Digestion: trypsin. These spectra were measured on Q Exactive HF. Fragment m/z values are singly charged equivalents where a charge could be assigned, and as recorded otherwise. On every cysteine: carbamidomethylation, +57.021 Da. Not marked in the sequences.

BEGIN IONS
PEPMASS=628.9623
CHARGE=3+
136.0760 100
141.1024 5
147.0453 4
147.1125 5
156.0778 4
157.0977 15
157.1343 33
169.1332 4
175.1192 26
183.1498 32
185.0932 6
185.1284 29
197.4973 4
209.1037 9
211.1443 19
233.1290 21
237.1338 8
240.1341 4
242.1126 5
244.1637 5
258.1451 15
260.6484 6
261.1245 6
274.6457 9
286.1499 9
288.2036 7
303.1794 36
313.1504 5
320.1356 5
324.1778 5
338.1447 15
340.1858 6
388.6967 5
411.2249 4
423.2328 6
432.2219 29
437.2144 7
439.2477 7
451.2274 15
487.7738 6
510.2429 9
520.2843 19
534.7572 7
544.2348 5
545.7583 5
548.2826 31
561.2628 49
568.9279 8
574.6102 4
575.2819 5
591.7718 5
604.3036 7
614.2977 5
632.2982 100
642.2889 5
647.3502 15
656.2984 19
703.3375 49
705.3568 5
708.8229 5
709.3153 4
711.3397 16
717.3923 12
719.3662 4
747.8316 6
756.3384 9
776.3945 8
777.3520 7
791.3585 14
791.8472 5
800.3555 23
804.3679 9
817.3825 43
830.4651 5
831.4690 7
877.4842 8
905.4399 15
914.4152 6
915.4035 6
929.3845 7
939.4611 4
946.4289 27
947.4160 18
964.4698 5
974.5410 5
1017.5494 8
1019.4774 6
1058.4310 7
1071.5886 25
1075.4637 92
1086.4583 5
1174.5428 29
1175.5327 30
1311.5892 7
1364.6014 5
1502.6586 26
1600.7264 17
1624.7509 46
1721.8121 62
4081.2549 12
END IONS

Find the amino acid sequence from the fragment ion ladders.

The 3+ precursor ion, m/z 628.9623, has neutral mass 1883.865 Da.

y series (read from the C-terminus; start 19.018, water plus a proton):
y1 175.1192: +156.1014 = R
y2 303.1794: +128.0602 = Q
y3 432.2219: +129.0425 = E
y4 561.2628: +129.0409 = E
y5 632.2982: +71.0354 = A
y6 703.3375: +71.0393 = A
y7 817.3825: +114.0450 = N
y8 946.4289: +129.0464 = E
y9 1075.4637: +129.0348 = E
y10 1174.5428: +99.0791 = V
y11 1311.5892: +137.0464 = H
y ion 1624.7509: +313.1617 = a stretch that the mass alone does not identify
y ion 1721.8121: +97.0612 = P
Subtracting the last y ion from MH+: 163.06 = Y

The b series is read from the N-terminus and starts from a proton (1.007):
b2 261.1245: +260.1172 = a mass that would fit L/I + M(+15.99), or P + Y
b ion 711.3397: +450.2152 = a stretch that the mass alone does not identify
b ion 939.4611: +228.1214 = a mass that would fit D + L/I, or E + V

The steps fix YP[gap 313.1617]HVEENAAEEQR, where a mass stands for residues that they leave open.

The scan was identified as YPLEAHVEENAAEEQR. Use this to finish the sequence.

Gap 313.1617 -> LEA (313.164)
The peptide's calculated mass is 1883.865 Da.

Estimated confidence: confident, 99%
Annotated peaks: y1 175.1192, y2 303.1794, y3 432.2219, y4 561.2628, y5 632.2982, y6 703.3375, y7 817.3825, y8 946.4289, y9 1075.4637, y10 1174.5428, y11 1311.5892, y11++ 656.2984, y13++ 756.3384, y14 1624.7509, y15 1721.8121, y15+++ 574.6102, b2 261.1245, b6 711.3397, b8 939.4611, b9++ 534.7572, b10++ 591.7718, b14++ 791.8472, y2-NH3 286.1499, y4-NH3 544.2348, y5-H2O 614.2977, y7-NH3 800.3555, y8-NH3 929.3845, y9-NH3 1058.4310, y12-H2O 1364.6014, y13-NH3++ 747.8316, y14-NH3++ 804.3679, a2 233.1290, internal-PL-CO 183.1498, internal-AH 209.1037, internal-PL 211.1443, internal-HV 237.1338, internal-EAH-H2O 320.1356, internal-EAH 338.1447, internal-PLE 340.1858, internal-PLEA 411.2249, internal-EAHV 437.2144, internal-LEAH 451.2274, internal-PLEAH 548.2826, internal-PLEAHV 647.3502, immonium Y 136.0760